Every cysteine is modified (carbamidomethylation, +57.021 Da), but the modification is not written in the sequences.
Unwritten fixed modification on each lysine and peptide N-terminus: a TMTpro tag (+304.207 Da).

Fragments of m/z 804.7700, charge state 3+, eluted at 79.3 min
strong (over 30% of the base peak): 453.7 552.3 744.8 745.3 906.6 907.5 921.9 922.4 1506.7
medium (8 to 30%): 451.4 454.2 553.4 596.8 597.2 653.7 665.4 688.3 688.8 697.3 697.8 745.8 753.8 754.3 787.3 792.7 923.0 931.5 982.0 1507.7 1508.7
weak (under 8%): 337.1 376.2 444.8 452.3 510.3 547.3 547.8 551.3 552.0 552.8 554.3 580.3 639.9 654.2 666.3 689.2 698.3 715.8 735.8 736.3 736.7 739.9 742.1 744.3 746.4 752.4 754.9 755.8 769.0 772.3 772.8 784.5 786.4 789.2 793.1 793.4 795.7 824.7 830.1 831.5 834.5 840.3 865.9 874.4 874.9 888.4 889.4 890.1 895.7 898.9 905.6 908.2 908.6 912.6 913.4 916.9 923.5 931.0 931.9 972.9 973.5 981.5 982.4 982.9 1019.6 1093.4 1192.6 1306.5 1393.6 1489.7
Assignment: EICEEQVNSLPGSITK
Posterior probability: 99%
PTMs: only the fixed ones; Molecular formula: C91[13C]14H176N22[15N]4O35S; Calculated monoisotopic mass: 2411.2863 Da; Error: +0.8 ppm; Explained intensity: 56%; Measured neutral mass: 2411.288 Da; Stretches of unproven order: E1-Q6, P11-G12
Fragment assignments: 451.4 y1, 452.3 y1+i, 453.7 y6(2+), 552.3 y2, 596.8 b7(2+), 653.7 b8(2+), 665.4 y3, 666.3 y3+i, 688.3 b9-H2O(2+), 697.3 b9(2+), 744.8 b10-H2O(2+), 752.4 y4, 753.8 b10(2+), 906.6 y6, 907.5 y6+i, 921.9 b14-H2O(2+), 931.0 b14(2+), 982.0 b15(2+), 1019.6 y7, 1093.4 b6, 1192.6 b7, 1393.6 b9, 1506.7 b10, 1507.7 b10+i

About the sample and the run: Sample source (organism): Macaca mulatta. Digestion: trypsin. Mass spectrometer used: Orbitrap Fusion. Fragment m/z values are accurate only to about 0.5.